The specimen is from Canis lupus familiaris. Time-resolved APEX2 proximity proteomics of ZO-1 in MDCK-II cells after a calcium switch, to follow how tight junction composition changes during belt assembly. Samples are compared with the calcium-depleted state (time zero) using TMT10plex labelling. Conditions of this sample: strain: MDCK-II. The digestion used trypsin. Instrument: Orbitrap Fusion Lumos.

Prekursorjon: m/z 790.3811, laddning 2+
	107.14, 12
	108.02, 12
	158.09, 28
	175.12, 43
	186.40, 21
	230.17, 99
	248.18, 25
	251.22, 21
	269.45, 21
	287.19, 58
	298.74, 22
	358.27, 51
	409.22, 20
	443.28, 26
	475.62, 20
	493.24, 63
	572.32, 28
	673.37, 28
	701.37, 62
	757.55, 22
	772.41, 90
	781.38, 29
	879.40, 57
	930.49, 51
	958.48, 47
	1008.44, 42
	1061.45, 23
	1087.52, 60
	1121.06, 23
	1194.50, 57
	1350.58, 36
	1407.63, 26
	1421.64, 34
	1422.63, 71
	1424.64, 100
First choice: (tmt)-GVGEEAWESGSSR (0.99)
Share of listed intensity explained: 64% | Bonds covered: 9 of 12 | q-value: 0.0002 | From protein: Paralemmin 3 (PALM3, A0A8I3PK01) | Protein positions: 392-404
Fragment assignments:
158.09,y1-NH3+
175.12,y1+
230.17,intact tag
287.19,b1+
358.27,a2+
443.28,b3+
493.24,y5+
572.32,b4+
673.37,a5+
701.37,b5+
772.41,b6+
781.38,p-H2O++
879.40,y8+
930.49,a7+
958.48,b7+
1008.44,y9+
1087.52,b8+
1194.50,y11+